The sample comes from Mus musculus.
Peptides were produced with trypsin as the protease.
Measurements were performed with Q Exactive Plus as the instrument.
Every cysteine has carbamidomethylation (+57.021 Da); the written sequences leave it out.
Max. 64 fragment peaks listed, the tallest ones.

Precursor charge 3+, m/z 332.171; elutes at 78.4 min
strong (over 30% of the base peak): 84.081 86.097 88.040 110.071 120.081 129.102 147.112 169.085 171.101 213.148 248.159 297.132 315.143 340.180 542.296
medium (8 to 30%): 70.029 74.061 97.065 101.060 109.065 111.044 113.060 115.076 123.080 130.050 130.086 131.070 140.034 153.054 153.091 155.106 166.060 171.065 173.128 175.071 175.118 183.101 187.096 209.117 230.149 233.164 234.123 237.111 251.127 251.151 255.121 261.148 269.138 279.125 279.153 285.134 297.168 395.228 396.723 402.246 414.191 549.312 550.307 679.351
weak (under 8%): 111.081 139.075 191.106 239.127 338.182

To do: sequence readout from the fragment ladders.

The neutral mass of the precursor (m/z 332.171, 3+) is 993.491 Da.

For the y series, read from the C-terminus and start from water plus a proton (19.018):
y1 147.112: +128.094 = K
y2 248.159: +101.047 = T
y3 395.228: +147.069 = F
y4 542.296: +147.068 = F
y5 679.351: +137.055 = H
Subtract the last y ion from the whole peptide (MH+): 315.15 = residues left unassigned

Partial sequence: [315.15]HFFTK.

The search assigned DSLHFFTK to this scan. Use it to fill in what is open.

- DSL: calculated 315.143, observed 315.15
Calculated mass 993.492 Da; observed 993.491 Da.

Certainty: 0.99
Explained peaks: y1++ (74.061), imm(K-NH3) (84.081), imm(L/I) (86.097), a1 (88.040), imm(H) (110.071), imm(F) (120.081), y1-H2O (129.102), y1-NH3 (130.086), y1 (147.112), a2 (175.071), y2-H2O (230.149), y2 (248.159), int SLH (338.182), y5++ (340.180), y3 (395.228), y6++ (396.723), y4 (542.296), y5 (679.351)